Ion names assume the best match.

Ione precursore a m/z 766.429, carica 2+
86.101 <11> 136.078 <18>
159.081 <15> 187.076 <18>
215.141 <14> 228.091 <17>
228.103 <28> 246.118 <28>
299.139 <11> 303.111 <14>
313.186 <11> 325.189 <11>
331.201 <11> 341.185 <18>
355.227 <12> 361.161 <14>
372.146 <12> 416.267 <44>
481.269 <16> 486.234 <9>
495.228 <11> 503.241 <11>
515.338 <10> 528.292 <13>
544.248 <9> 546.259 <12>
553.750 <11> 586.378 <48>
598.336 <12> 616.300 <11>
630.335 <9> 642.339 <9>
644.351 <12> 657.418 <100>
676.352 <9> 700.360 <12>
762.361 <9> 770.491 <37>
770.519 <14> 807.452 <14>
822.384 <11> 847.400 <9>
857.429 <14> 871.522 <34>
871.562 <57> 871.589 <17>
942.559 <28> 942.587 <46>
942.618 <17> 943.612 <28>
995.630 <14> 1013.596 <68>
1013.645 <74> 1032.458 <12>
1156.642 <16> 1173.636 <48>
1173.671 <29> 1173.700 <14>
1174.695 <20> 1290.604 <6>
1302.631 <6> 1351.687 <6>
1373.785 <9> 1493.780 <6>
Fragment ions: {"int C(cam)AA": 303.111, "b4-H2O": 341.185, "y3": 416.267, "y4": 515.338, "y5": 586.378, "y7": 770.491, "b9-H2O": 857.429, "y8": 871.522, "y9": 942.559, "y10": 1013.596, "y11": 1173.636}
Peptide call: SASLC(cam)AATLAAVLQR
How sure: 99%
Molecular formula: C64H114N20O21S
Calculated monoisotopic mass: 1530.8188 Da
Cleavages seen: 8 of 14
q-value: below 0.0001
Source protein: Hexokinase-2 (HK2, P52789)
Protein positions: 382-396
Protein's organism: Homo sapiens
Residues whose order the peaks leave open: S1-L4, L9-A10, L13-R15

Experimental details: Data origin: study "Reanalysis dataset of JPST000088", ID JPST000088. Sample species: Homo sapiens. Proteolytic enzyme: trypsin. The instrument was TripleTOF 5600.